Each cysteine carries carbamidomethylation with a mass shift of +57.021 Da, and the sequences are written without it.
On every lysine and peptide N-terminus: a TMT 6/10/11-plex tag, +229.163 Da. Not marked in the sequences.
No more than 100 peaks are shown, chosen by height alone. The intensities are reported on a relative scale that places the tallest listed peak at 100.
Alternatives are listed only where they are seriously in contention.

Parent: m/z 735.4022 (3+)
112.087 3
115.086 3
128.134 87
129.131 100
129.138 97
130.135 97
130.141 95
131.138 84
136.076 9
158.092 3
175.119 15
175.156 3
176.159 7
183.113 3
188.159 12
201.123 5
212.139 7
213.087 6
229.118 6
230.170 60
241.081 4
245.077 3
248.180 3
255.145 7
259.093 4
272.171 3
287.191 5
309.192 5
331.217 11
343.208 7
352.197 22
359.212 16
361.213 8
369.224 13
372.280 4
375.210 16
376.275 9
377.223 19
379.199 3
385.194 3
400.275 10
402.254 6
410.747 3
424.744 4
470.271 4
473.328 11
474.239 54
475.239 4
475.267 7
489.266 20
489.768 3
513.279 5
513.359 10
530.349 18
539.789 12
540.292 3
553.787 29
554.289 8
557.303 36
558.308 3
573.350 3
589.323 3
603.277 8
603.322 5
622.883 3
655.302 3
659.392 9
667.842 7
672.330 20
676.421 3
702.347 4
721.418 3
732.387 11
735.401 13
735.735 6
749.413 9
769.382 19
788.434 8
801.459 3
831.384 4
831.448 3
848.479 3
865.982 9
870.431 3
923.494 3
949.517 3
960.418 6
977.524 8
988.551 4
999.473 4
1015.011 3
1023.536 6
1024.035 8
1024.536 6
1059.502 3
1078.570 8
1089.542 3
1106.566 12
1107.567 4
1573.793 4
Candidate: EN[Deamidated]EVEEVKEEGPK
Posterior probability: 99%
Formula: C87[13C]12H161N18[15N]3O34 | Precursor error: +0.9 ppm | Intensity explained: 60% | Bonds covered: 12 of 12 | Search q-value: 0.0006 | From protein: SERPINE1 mRNA-binding protein 1 (SERBP1, Q8NC51) | Position in protein: 274-286 | Neutral mass: 2203.185 Da | Residues the ladder does not order: none
Matched peaks: 376.28 = y1 | 473.33 = y2 | 530.35 = y3 | 659.39 = y4 | 788.43 = y5 | 573.35 = y6++ | 622.88 = y7++ | 801.46 = y10++ | 865.98 = y11++ | 923.49 = y12++ | 359.21 = b1 | 474.24 = b2 | 603.28 = b3 | 702.35 = b4 | 831.38 = b5 | 1059.50 = b7 | 331.22 = a1 | 735.40 = parent+++ | 230.17 = cleaved tag | 128.13 = reporter ion | 129.13 = reporter ion | 129.14 = reporter ion | 130.14 = reporter ion | 130.14 = reporter ion | 131.14 = reporter ion | 475.24 = b2 iso1 | 735.74 = parent+++ iso1

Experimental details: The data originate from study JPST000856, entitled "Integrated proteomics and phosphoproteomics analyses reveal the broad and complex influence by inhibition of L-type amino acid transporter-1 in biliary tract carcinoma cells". Source species: Homo sapiens. The sample: strain: KKU-213; material: biliary tract cancer cells; extract: whole proteome. Digestion enzyme: trypsin. Instrument | Q Exactive.